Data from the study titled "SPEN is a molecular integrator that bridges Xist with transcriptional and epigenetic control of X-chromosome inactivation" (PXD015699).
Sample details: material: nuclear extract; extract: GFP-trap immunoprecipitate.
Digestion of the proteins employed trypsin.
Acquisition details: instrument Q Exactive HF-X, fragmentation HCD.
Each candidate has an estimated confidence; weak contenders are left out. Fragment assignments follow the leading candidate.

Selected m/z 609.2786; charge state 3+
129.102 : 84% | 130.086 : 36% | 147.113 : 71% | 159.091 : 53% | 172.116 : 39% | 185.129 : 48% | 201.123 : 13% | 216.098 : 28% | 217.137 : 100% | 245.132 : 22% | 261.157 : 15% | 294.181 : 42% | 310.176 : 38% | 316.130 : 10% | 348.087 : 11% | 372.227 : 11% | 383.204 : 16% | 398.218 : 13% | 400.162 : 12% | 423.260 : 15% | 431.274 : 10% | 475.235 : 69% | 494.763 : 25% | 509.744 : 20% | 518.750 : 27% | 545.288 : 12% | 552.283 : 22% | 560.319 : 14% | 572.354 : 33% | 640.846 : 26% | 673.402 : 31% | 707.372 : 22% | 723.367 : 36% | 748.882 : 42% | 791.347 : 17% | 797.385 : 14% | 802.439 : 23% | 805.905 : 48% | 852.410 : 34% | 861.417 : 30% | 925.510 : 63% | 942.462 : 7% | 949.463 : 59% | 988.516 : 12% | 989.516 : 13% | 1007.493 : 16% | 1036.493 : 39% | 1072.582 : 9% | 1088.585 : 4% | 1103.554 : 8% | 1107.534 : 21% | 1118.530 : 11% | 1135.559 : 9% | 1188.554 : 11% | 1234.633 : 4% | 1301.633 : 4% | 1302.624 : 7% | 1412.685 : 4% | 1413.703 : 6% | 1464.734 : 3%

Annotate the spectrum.
147.11 y1 +K
261.16 y2 +N
398.22 y3 +H
1007.49 y8
1135.56 y9 +Q
1234.63 y10 +V
791.35 y13^2 +EDC
245.13 b2 +ML
129.10 y1-H2O
130.09 y1-NH3
861.42 y7-NH3
1118.53 y9-NH3
217.14 a2
348.09 internal EDC

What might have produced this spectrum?
- MLEDCVQETIHEHNK (confidence 99%)